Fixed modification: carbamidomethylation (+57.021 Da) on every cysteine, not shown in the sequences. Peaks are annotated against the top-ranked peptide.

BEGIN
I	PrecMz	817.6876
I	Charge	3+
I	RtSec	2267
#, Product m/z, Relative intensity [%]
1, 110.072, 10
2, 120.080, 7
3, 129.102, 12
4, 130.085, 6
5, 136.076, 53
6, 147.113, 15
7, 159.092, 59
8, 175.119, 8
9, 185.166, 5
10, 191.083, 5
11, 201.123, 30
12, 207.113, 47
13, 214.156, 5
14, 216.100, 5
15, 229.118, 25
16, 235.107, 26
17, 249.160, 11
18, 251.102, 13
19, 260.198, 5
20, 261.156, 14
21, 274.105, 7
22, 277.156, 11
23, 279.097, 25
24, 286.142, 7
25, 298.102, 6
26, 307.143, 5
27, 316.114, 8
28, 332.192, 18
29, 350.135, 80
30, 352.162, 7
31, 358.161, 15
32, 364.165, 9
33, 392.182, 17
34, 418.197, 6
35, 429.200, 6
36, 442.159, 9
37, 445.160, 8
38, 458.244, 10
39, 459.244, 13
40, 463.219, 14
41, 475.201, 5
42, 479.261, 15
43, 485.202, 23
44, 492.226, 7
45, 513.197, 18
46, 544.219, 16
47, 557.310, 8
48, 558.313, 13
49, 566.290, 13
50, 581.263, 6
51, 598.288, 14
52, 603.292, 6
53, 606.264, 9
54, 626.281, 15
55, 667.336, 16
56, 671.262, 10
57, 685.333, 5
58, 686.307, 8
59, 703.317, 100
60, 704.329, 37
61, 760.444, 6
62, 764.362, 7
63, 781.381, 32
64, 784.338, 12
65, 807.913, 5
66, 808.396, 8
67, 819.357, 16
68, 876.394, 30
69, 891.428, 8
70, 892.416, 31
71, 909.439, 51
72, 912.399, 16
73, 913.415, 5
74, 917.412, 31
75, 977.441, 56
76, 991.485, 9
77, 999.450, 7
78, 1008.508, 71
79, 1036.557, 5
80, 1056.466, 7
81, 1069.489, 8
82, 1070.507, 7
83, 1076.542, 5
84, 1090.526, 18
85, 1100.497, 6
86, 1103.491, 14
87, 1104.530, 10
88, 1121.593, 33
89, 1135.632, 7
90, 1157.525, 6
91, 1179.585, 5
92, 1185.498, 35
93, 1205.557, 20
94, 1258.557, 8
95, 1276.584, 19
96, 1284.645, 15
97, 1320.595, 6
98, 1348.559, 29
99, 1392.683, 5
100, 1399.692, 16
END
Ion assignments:
- y1, 147.113
- y2, 307.143
- y3, 364.165
- y4, 492.226
- y5, 606.264
- y6, 703.317
- y6++, 352.162
- y8, 917.412
- y9, 1103.491
- b3, 445.160
- b5, 671.262
- b6, 784.338
- b7, 912.399
- b9, 1056.466
- b10, 1185.498
- b11, 1348.559
- y1-H2O, 129.102
- y1-NH3, 130.085
- y4-NH3, 475.201
- int. SGE, 274.105
- H immonium, 110.072
- F immonium, 120.080
- Y immonium, 136.076
- W immonium, 159.092
Possible peptides:
1) FCHPELQSGEYWVDPNQGCK (99%)
Modified residues: only the fixed ones
Elemental formula: C107H151N29O34S2
Theoretical neutral mass: 2450.0420 Da
Precursor mass error: -0.4 ppm
Bonds covered: 14 of 19
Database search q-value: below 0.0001
Measured neutral mass: 2450.041 Da
Likely also present: AYDYLVQNTSFANK (2+), giving b2 235.107, y2 261.156, y3 332.192, b3 350.135, y4 479.261, b4 513.197, y5 566.290, b5 626.281, y6 667.336, y7 781.381, y8 909.439, y9 1008.508, y10 1121.593

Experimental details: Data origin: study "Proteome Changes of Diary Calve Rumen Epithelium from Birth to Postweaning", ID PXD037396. The analysed material came from Bos taurus. Digestion: trypsin. Data were collected with HCD fragmentation on Q Exactive HF.